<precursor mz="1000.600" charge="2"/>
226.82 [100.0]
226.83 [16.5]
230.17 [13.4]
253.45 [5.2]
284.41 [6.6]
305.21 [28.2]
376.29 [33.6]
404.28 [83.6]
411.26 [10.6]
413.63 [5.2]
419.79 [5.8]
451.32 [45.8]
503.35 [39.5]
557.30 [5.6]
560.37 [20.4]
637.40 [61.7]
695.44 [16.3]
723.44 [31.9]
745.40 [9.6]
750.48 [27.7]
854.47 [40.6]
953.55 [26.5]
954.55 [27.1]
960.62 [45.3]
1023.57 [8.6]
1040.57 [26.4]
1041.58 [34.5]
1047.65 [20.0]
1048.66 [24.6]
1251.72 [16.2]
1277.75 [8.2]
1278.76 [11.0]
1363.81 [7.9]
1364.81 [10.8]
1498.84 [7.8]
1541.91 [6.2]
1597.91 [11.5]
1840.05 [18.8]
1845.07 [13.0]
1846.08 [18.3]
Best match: (+304.21)-VVGYMVSPLLWK(+304.21) - near certain, 99%
Modified residues: a TMTpro tag on the N-terminus and a TMTpro tag on K12; Formula: C84[13C]14H156N16[15N]4O21S; Theoretical neutral mass: 1999.1826 Da; Explained intensity: 66%; Bonds covered: 10 of 11; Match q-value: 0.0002; Order not fixed by the main ion series: P8-L9
Labelled peaks: 305.21 cleaved tag, 376.29 a1, 404.28 b1, 411.26 internal SPLL, 451.32 y1, 503.35 b2, 560.37 b3, 637.40 y2, 695.44 a4, 723.44 b4, 750.48 y3, 854.47 b5, 953.55 b6, 954.55 b6 isotope, 960.62 y5, 1040.57 b7, 1047.65 y6, 1048.66 y6 isotope, 1363.81 b10, 1364.81 b10 isotope

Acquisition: For digestion, trypsin was used. These spectra were measured on Orbitrap Fusion Lumos.